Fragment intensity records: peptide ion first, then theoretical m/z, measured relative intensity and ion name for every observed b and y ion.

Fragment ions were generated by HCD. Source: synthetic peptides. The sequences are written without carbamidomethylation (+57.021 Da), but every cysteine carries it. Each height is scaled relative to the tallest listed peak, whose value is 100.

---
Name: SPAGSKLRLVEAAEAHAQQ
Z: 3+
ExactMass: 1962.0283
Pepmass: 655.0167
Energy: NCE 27
ms2:
  147.076: 22  # y1
  185.092: 57  # b2
  256.129: 34  # b3
  275.135: 34  # y2
  313.151: 13  # b4
  346.172: 20  # y3
  399.235: 13  # b8^2+
  400.183: 6  # b5
  455.777: 7  # b9^2+
  483.231: 15  # y4
  505.311: 43  # b10^2+
  528.278: 7  # b6
  554.268: 23  # y5
  569.833: 32  # b11^2+
  605.351: 20  # b12^2+
  640.870: 24  # b13^2+
  641.362: 14  # b7
  683.311: 6  # y6
  705.391: 50  # b14^2+
  718.386: 21  # y13^2+
  740.910: 69  # b15^2+
  754.348: 13  # y7
  782.434: 18  # y14^2+
  809.439: 62  # b16^2+
  825.385: 13  # y8
  825.950: 23  # y15^2+
  844.958: 72  # b17^2+
  854.460: 75  # y16^2+
  889.979: 100  # y17^2+
  908.987: 14  # b18^2+
  954.428: 15  # y9
  1166.580: 3  # y11
  1480.812: 15  # b15

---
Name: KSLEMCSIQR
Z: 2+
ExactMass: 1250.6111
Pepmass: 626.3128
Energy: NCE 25
ms2:
  175.119: 13  # y1
  216.134: 8  # b2
  303.178: 4  # y2
  329.218: 7  # b3
  458.261: 8  # b4
  503.294: 13  # y4
  589.301: 4  # b5
  663.324: 25  # y5
  794.365: 42  # y6
  923.407: 31  # y7
  1036.491: 39  # y8
  1077.507: 7  # b9
  1123.523: 100  # y9

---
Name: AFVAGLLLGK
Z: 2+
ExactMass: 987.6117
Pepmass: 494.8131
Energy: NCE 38
ms2:
  147.113: 7  # y1
  204.134: 37  # y2
  219.113: 100  # b2
  317.218: 56  # y3
  318.181: 15  # b3
  336.226: 1  # y7^2+
  389.218: 1  # b4
  430.302: 26  # y4
  446.240: 1  # b5
  543.386: 5  # y5
  559.324: 1  # b6
  600.408: 34  # y6
  671.445: 60  # y7
  770.513: 30  # y8
  917.582: 1  # y9

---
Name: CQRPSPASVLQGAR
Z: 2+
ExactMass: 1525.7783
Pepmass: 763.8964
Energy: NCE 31
ms2:
  175.119: 40  # y1
  289.096: 17  # b2
  445.198: 52  # b3
  492.240: 6  # b9^2+
  548.782: 5  # b10^2+
  619.852: 7  # y12^2+
  683.881: 6  # y13^2+
  884.404: 17  # b8
  898.510: 16  # y9
  983.473: 16  # b9
  1082.595: 100  # y11
  1096.557: 17  # b10
  1224.615: 14  # b11
  1352.674: 20  # b13

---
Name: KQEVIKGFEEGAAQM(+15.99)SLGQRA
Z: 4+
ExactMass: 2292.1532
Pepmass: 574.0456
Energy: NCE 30
ms2:
  246.156: 3  # y2
  257.161: 2  # b2
  272.664: 3  # y5^2+
  374.215: 7  # y3
  386.203: 3  # b3
  389.697: 4  # y7^2+
  415.887: 1  # b11^3+
  431.236: 100  # y4
  439.566: 2  # b12^3+
  453.727: 3  # y8^2+
  463.245: 3  # b13^3+
  485.272: 7  # b4
  489.245: 2  # y9^2+
  530.295: 5  # b9^2+
  544.320: 33  # y5
  554.943: 14  # b15^3+
  583.954: 2  # b16^3+
  594.817: 2  # b10^2+
  598.356: 16  # b5
  623.327: 8  # b11^2+
  631.352: 50  # y6
  658.846: 26  # b12^2+
  682.317: 2  # y13^2+
  694.364: 29  # b13^2+
  722.360: 3  # y20^3+
  726.451: 2  # b6
  735.376: 2  # b20^3+
  758.394: 27  # b14^2+
  778.388: 12  # y7
  831.911: 2  # b15^2+
  875.427: 3  # b16^2+
  1059.583: 2  # b9